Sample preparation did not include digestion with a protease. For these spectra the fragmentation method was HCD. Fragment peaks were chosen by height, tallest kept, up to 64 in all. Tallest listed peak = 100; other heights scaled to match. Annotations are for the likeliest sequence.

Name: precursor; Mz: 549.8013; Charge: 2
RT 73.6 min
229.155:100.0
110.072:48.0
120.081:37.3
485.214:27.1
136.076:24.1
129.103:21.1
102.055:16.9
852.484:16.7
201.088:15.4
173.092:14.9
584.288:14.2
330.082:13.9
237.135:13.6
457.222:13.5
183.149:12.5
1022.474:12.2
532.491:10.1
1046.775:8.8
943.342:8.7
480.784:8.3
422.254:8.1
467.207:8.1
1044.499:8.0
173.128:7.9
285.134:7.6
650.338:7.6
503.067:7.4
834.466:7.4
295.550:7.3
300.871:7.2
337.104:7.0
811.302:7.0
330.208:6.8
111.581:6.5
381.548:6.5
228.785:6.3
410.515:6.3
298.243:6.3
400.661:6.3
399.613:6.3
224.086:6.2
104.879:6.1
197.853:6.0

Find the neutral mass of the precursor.
The value is 1097.588 Da, the product of (m/z − 1.00728) and 2.

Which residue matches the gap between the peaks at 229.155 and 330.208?
The distance between the peaks is 101.053, which fits the residue mass of threonine (T), 101.048.

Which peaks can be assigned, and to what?
ion	m/z
a1	102.055
imm. H	110.072
imm. F	120.081
a2	173.092
b2	201.088
y2	229.155
internal HV	237.135
internal FH	285.134
y3	330.208
internal HVGK	422.254
a4	457.222
b4-H2O	467.207
b4	485.214
b5	584.288

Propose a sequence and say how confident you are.
EAFHVGKTPI
Confidence: 95%

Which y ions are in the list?
y2 and y3.

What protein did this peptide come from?
Alpha-2-HS-glycoprotein (AHSG, P12763, Bos taurus), residues 327 to 336.

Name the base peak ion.
The peak at m/z 229.155 is assigned to y2, which represents the last 2 residues (PI), charge 1+.

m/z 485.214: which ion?
That peak, m/z 485.214, is b4: the first 4 residues (EAFH), charge 1+.